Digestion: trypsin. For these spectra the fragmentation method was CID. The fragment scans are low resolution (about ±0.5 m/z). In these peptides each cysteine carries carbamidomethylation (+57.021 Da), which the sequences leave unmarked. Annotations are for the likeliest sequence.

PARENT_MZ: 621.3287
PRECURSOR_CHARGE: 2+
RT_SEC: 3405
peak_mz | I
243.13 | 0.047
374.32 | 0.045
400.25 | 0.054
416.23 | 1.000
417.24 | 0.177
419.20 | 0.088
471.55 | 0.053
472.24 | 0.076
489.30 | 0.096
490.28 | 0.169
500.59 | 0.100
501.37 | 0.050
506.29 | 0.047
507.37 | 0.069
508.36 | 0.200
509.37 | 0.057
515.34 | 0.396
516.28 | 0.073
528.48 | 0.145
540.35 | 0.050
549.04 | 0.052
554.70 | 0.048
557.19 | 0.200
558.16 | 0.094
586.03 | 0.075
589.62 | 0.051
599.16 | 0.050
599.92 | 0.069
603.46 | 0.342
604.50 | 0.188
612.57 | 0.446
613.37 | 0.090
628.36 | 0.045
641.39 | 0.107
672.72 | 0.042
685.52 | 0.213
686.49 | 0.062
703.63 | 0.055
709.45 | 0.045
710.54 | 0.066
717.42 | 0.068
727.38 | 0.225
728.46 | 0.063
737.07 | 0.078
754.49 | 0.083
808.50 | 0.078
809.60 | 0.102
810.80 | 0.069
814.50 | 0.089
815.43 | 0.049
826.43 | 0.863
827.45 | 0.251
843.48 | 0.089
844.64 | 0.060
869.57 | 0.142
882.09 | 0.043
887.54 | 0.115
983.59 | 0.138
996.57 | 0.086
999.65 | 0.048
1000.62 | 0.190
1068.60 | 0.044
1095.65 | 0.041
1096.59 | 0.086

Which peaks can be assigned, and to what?
* 416.23 = y4
* 515.34 = y5 +V
* 628.36 = y6 +I
* 685.52 = y7 +G
* 814.50 = y8 +E
* 528.48 = y10^2+ +LQ
* 557.19 = b5
* 727.38 = b7 +GI
* 826.43 = b8 +V
* 540.35 = b5-NH3
* 709.45 = b7-H2O
* 808.50 = b8-H2O
* 400.25 = a4
* 612.57 = precursor-H2O^2+
* 417.24 = y4 isotope
* 516.28 = y5 isotope
* 558.16 = b5 isotope
* 686.49 = y7 isotope
* 728.46 = b7 isotope
* 815.43 = y8 isotope
* 827.45 = b8 isotope

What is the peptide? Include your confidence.
GELQEGIVPGSR
Certainty: near certain
Runners-up: none found